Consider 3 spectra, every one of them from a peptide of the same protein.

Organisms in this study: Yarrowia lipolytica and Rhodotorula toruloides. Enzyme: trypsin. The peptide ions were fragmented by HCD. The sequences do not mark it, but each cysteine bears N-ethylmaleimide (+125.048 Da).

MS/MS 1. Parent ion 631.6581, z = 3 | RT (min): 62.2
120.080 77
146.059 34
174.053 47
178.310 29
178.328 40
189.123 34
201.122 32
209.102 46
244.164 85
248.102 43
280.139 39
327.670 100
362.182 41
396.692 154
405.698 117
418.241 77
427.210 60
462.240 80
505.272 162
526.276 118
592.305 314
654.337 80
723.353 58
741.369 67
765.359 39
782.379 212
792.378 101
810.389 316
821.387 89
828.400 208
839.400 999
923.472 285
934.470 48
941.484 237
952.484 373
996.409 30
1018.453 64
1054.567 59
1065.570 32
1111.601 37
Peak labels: y4+ (418.241), y5+ (505.272), y6+ (592.305), y7+ (782.379), y8+ (839.400), y9+ (952.484), y10+ (1065.570), b2+ (209.102), b3+ (280.139), b4+ (427.210), b5+ (526.276), b6+ (654.337), b6++ (327.670), b7+ (741.369), b8+ (828.400), b9+ (941.484), b10+ (1054.567), y7-NH3+ (765.359), y8-H2O+ (821.387), y9-H2O+ (934.470), b7-H2O+ (723.353), b7-H2O++ (362.182), b8-H2O+ (810.389), b8-H2O++ (405.698), b9-H2O+ (923.472), b9-H2O++ (462.240), int(SI) (201.122), int(GW[+3.9949]) (248.102), imm(F) (120.080)
Candidates:
1) AHAFVQSSIIGW[+3.9949]SSSVGR | 90%

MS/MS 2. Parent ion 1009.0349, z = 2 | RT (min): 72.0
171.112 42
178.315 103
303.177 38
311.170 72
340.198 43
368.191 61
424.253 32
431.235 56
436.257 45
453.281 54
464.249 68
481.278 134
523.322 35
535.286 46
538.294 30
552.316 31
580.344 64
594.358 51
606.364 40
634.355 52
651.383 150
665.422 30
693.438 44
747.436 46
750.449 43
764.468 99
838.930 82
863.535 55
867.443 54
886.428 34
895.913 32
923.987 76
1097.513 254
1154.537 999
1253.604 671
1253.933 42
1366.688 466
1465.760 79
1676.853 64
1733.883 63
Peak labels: y3+ (303.177), y5+ (431.235), y8+ (886.428), y10+ (1097.513), y11+ (1154.537), y12+ (1253.604), y13+ (1366.688), y14+ (1465.760), y16+ (1676.853), y16++ (838.930), y17+ (1733.883), y17++ (867.443), y18++ (923.987), b2+ (171.112), b6+ (552.316), b7+ (651.383), b8+ (764.468), b9+ (863.535), b6-NH3+ (535.286), b7-NH3+ (634.355), b8-NH3+ (747.436), int(PNV) (311.170), int(GPNV) (368.191), int(PNVI) (424.253), int(PNVIV) (523.322), int(PNVIVG) (580.344)
Candidates:
1) AVIGPNVIVGPNCQVGAGAR | 99%

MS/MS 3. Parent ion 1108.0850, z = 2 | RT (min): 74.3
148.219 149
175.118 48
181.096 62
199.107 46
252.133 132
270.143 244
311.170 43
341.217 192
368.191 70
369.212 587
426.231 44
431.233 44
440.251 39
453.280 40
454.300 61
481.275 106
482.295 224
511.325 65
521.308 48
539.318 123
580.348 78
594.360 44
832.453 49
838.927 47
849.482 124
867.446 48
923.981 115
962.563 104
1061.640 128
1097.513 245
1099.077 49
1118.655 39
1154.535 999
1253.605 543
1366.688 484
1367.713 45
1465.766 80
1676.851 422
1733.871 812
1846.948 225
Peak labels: y1+ (175.118), y5+ (431.233), y10+ (1097.513), y11+ (1154.535), y12+ (1253.605), y13+ (1366.688), y14+ (1465.766), y16+ (1676.851), y16++ (838.927), y17+ (1733.871), y17++ (867.446), y18+ (1846.948), y18++ (923.981), b2+ (199.107), b3+ (270.143), b4+ (369.212), b5+ (482.295), b6+ (539.318), b9+ (849.482), b10+ (962.563), b11+ (1061.640), b12+ (1118.655), b2-H2O+ (181.096), b3-H2O+ (252.133), b6-H2O+ (521.308), b9-NH3+ (832.453), a4+ (341.217), a5+ (454.300), a6+ (511.325), precursor-H2O++ (1099.077), int(PNV) (311.170), int(GPNV) (368.191), int(PNVIVG) (580.348)
Candidates:
1) PTAVIGPNVIVGPNCQVGAGAR | 99%

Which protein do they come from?
mannose-1-phosphate guanylyltransferase (FGENESH: predicted gene_6.417, A0A061AYE4, Rhodotorula toruloides).

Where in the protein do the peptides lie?
PTAVIGPNVIVGPNCQVGAGAR (272-293), AVIGPNVIVGPNCQVGAGAR (274-293), AHAFVQSSIIGWSSSVGR (307-324).

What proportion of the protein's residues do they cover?
Of the 368 residues in the protein, the peptides cover 40, or 11%.